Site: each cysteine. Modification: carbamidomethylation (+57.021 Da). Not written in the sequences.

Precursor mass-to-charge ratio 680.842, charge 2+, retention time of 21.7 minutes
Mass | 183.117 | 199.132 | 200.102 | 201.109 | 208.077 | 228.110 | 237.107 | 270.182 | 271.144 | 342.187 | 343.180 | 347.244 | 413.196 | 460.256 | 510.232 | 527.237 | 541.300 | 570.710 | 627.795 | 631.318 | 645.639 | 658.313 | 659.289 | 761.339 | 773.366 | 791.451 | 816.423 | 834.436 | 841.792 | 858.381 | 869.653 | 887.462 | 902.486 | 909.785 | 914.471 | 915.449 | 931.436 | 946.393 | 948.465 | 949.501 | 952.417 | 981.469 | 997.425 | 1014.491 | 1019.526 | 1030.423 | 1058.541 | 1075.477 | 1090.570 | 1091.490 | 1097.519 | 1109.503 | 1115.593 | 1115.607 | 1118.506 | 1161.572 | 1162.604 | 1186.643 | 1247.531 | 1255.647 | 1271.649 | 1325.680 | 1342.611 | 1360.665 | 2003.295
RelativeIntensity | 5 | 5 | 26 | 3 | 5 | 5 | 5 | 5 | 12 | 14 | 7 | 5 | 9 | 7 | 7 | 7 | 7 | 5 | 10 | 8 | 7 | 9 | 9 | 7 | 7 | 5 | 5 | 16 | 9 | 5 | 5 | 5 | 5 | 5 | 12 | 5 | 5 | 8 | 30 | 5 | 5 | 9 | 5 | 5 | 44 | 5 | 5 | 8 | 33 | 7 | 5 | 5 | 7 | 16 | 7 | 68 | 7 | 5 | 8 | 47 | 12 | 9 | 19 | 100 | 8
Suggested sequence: AQAAANMDQLTVK [99%]
Elemental formula: C56H97N17O20S
Theoretical neutral mass: 1359.6816 Da
Bond coverage: 7 of 12
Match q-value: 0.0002
Precursor neutral mass: 1359.669 Da
Ions assigned: 347.24: y3, 834.44: y7, 948.47: y8, 1019.53: y9, 1090.57: y10, 1161.57: y11, 200.10: b2, 271.14: b3, 342.19: b4, 527.24: b6, 658.31: b7, 1014.49: b10, 816.42: y7-H2O, 931.44: y8-NH3, 1271.65: y12-H2O, 510.23: b6-NH3, 997.43: b10-NH3, 1097.52: b11-H2O, 201.11: b2 M+1

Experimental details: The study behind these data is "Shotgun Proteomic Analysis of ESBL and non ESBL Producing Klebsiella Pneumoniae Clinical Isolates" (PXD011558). Organism of origin: Klebsiella pneumoniae subsp. pneumoniae KP5-1. Digestion of the proteins employed trypsin. Instrument for these spectra: TripleTOF 5600.